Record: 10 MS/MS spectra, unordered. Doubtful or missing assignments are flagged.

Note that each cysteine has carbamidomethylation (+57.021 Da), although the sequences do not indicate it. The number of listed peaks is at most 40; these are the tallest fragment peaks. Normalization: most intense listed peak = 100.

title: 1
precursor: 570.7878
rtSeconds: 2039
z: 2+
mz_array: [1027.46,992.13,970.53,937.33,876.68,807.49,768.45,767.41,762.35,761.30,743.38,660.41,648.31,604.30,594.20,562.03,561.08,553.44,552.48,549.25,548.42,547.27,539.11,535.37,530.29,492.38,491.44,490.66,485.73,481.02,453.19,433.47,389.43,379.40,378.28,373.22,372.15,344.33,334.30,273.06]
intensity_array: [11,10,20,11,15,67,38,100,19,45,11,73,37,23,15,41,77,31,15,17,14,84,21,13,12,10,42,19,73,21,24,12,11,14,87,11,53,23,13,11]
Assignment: LGYFINNDGK
Certainty: 99%
Explained intensity: 29% | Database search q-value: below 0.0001 | Neutral mass: 1139.561 Da
What each peak is: 547.27 y_5, 485.73 y_8(2+), 660.41 y_6, 807.49 y_7, 970.53 y_8, 548.42 y_5+i, 334.30 b_3, 530.29 y_5-17, 1027.46 y_9

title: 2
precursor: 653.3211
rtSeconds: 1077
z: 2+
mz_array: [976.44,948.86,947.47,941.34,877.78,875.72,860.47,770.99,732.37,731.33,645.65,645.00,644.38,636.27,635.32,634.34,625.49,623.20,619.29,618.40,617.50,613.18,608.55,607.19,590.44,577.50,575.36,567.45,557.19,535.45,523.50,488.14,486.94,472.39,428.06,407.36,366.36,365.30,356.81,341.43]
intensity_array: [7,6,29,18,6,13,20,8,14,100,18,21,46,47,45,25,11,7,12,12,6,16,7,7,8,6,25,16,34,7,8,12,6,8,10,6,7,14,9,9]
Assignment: ATGESEPVAVM[+15.9949]AK
Certainty: 99%
Explained intensity: 52% | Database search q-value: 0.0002 | Neutral mass: 1304.628 Da
What each peak is: 731.33 y_7, 644.38 prec-18(2+), 557.19 b_6-18, 947.47 y_9, 575.36 b_6, 634.34 y_6, 860.47 y_8, 941.34 b_10, 567.45 y_11(2+), 365.30 y_3, 732.37 y_7+i, 428.06 b_5-18, 535.45 y_5

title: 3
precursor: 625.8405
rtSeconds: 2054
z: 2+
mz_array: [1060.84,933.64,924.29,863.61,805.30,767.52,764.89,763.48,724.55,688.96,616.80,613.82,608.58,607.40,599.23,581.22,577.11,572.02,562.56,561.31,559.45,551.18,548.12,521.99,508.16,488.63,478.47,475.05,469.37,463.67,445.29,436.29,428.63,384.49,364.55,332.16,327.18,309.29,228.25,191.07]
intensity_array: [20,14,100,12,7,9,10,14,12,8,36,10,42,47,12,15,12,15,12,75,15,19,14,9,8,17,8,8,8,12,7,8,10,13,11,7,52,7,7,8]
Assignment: NVLPPGNAPTVTA
Certainty: 90%
Explained intensity: 47% | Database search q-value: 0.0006 | Neutral mass: 1249.666 Da
What each peak is: 924.29 y_10, 561.31 b_6-17, 327.18 b_3, 616.80 prec-18(2+), 1060.84 b_11, 559.45 y_6, 933.64 a_10, 763.48 b_8, 191.07 y_2, 309.29 b_3-18

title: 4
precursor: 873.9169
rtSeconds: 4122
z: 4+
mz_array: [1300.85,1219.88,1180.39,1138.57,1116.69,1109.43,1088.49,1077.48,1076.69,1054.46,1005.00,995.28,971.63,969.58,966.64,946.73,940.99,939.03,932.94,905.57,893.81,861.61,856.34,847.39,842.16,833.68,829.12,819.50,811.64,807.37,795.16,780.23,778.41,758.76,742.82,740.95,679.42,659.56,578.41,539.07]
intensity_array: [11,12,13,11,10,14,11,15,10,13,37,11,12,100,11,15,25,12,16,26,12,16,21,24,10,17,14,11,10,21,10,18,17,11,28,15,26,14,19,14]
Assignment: DIFYDEYPAAEAVAGANPVM[+15.9949]IFQAITTGQM[+15.9949]AR
Certainty: 90%
Explained intensity: 37% | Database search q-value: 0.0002 | Neutral mass: 3491.638 Da
What each peak is: 969.58 y_18(2+), 1005.00 y_19(2+), 679.42 y_6, 905.57 y_16(2+), 940.99 y_17(2+), 578.41 y_5, 833.68 b_16-18(2+), 1300.85 b_24(2+)

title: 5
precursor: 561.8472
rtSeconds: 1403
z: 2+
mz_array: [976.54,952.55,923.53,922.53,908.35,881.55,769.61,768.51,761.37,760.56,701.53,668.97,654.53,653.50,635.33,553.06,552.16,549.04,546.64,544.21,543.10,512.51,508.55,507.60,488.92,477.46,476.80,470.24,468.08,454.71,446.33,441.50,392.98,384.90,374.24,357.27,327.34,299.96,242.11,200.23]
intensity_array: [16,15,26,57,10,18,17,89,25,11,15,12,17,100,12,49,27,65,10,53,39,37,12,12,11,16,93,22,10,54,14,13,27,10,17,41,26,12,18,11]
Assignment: VAAIDPAKPIK
Certainty: 99%
Explained intensity: 52% | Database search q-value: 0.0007 | Neutral mass: 1121.680 Da
What each peak is: 653.50 y_6, 476.80 y_9(2+), 768.51 y_7, 553.06 prec-18(2+), 357.27 y_3, 512.51 y_10(2+), 327.34 y_6(2+) or a_4, 470.24 b_5, 881.55 y_8, 242.11 b_3, 769.61 y_7+i, 654.53 y_6+i, 976.54 b_10, 952.55 y_9, 441.50 y_8(2+), 488.92 b_10(2+), 384.90 y_7(2+)

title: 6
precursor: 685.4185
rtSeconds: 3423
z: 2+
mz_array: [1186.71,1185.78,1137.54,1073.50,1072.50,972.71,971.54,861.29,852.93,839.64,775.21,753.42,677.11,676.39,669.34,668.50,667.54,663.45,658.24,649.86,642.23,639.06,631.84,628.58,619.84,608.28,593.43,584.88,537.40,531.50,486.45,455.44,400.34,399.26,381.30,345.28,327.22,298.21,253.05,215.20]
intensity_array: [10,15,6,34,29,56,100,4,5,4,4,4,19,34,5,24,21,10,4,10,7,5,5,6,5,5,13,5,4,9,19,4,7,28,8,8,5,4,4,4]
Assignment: LAITPELTALLSK
Certainty: 90%
Explained intensity: 61% | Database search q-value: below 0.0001 | Neutral mass: 1368.822 Da
What each peak is: 971.54 y_9, 972.71 y_9+i, 676.39 prec-18(2+), 1072.50 y_10, 399.26 b_4, 486.45 y_9(2+), 1185.78 y_11, 593.43 y_11(2+), 1186.71 y_11+i, 531.50 y_5, 381.30 b_4-18, 400.34 b_4+i, 619.84 y_12-18(2+), 298.21 b_3, 839.64 b_8

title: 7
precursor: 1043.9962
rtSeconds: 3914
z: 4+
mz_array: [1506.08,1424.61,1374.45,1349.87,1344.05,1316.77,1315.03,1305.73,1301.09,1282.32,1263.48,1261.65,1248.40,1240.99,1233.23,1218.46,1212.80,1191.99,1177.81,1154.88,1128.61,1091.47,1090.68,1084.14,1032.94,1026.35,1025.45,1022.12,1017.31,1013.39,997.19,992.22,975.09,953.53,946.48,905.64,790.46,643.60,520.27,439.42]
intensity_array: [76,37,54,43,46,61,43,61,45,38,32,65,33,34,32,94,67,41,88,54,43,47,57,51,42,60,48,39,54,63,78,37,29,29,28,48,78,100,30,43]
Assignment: INEYPGPLFGAAAGEGCCGAGVEQLISFTDVSDFPTANLK
Certainty: 90%
Explained intensity: 26% | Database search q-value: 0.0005 | Neutral mass: 4171.956 Da
What each peak is: 643.60 y_6, 997.19 b_20(2+), 790.46 y_7, 1316.77 b_26(2+), 905.64 y_8, 1025.45 b_21(2+), 1344.05 y_25(2+), 1315.03 y_24(2+), 520.27 b_4

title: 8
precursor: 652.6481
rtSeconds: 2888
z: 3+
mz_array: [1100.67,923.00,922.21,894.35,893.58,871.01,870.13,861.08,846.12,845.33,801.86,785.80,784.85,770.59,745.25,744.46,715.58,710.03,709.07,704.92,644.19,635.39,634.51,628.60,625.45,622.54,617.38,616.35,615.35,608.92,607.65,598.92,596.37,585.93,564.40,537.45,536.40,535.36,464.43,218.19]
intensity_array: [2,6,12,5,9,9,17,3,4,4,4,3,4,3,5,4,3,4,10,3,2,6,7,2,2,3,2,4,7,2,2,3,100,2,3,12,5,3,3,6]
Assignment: LGPSNAVFAGDHFFYDAK
Certainty: 99%
Explained intensity: 56% | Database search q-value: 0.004 | Neutral mass: 1954.922 Da
What each peak is: 596.37 y_16(3+), 870.13 b_16(2+), 922.21 y_17(2+), 709.07 y_12(2+), 893.58 y_16(2+), 218.19 y_2, 744.46 y_13(2+), 464.43 y_7(2+), 585.93 y_10(2+)

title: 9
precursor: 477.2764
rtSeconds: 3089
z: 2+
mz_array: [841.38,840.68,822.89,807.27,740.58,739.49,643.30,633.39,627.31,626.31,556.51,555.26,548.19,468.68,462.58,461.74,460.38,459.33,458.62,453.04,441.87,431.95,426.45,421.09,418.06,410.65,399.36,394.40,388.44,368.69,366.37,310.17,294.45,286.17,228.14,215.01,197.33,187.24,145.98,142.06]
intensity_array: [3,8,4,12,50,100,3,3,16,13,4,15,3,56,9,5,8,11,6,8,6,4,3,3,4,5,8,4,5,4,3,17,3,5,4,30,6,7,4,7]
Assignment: ITLANFFK
Certainty: 99%
Explained intensity: 66% | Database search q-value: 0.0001 | Neutral mass: 952.538 Da
What each peak is: 739.49 y_6, 468.68 prec-18(2+), 740.58 y_6+i, 215.01 b_2, 310.17 b_3-18, 555.26 y_4, 626.31 y_5, 807.27 b_7, 399.36 b_4, 187.24 a_2, 643.30 b_6-17

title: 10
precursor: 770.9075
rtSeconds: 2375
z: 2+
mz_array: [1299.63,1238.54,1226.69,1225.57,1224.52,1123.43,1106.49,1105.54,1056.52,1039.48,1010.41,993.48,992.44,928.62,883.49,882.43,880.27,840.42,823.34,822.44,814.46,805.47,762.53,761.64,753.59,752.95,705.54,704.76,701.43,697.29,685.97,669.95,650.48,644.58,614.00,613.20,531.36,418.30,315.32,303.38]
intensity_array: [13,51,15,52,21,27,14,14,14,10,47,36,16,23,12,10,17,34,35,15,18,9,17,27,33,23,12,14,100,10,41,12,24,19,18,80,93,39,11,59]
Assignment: GLAGGEQNLGILDQR
Certainty: 65%
Other candidates: GIAGGEQNLGILDQR (30%)
Mass alone cannot separate the I and L versions.
Neutral mass: 1539.800 Da
What each peak is (best match): 701.43 y_6, 531.36 y_4, 613.20 b_7, 303.38 y_2, 1238.54 b_13, 1010.41 b_11, 685.97 y_13(2+), 418.30 y_3, 993.48 b_11-17, 840.42 b_9, 1123.43 b_12, 650.48 y_12(2+), 928.62 y_8, 644.58 y_5, 814.46 y_7, 992.44 b_11-18, 822.44 b_9-18, 1056.52 y_9, 1105.54 b_12-18, 1299.63 y_12, 1039.48 y_9-17

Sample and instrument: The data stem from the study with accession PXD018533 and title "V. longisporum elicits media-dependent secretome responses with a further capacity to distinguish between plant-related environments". Organism(s): Verticillium longisporum. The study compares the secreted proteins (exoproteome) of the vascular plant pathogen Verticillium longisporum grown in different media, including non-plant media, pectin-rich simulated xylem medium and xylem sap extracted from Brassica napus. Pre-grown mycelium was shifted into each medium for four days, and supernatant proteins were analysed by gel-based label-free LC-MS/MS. The peptides result from digestion with trypsin. Spectra were acquired by CID fragmentation; the instrument was LTQ Orbitrap Velos. Expect fragment mass errors of up to 0.5 m/z.